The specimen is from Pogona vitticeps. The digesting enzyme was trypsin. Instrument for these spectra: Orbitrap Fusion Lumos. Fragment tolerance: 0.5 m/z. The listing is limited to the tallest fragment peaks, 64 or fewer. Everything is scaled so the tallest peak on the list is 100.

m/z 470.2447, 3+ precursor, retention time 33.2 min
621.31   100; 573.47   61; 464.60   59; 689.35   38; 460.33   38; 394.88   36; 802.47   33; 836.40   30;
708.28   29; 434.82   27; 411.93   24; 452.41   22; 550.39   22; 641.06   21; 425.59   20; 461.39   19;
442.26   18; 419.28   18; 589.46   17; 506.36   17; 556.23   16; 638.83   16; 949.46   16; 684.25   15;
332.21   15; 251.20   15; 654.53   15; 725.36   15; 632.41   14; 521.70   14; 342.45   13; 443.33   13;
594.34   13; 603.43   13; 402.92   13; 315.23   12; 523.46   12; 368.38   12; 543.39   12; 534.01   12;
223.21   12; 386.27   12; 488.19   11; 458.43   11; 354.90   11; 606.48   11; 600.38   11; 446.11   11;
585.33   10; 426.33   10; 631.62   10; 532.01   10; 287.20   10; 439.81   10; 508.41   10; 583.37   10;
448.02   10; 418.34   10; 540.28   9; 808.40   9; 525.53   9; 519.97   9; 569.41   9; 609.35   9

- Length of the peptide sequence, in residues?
  It has 12 residues.

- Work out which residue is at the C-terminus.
  That is lysine (K).

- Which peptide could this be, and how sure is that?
  RDFSDSQLKQGK (confidence 0.99)

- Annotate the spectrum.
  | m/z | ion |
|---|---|
| 315.23 | y3-NH3 |
| 332.21 | y3 |
| 354.90 | b6^2+ |
| 394.88 | y7^2+ |
| 419.28 | b3 |
| 452.41 | y8^2+ |
| 460.33 | y4 |
| 464.60 | precursor-H2O^3+ |
| 506.36 | b4 |
| 569.41 | y10^2+ |
| 573.47 | y5 |
| 603.43 | b10^2+ |
| 621.31 | b5 |
| 708.28 | b6 |
| 836.40 | b7 |
| 949.46 | b8 |

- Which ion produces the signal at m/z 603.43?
  m/z 603.43 is due to b10^2+, that is, the first 10 residues (RDFSDSQLKQ), charge 2+.

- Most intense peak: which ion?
  m/z 621.31: b5, the first 5 residues (RDFSD), charge 1+.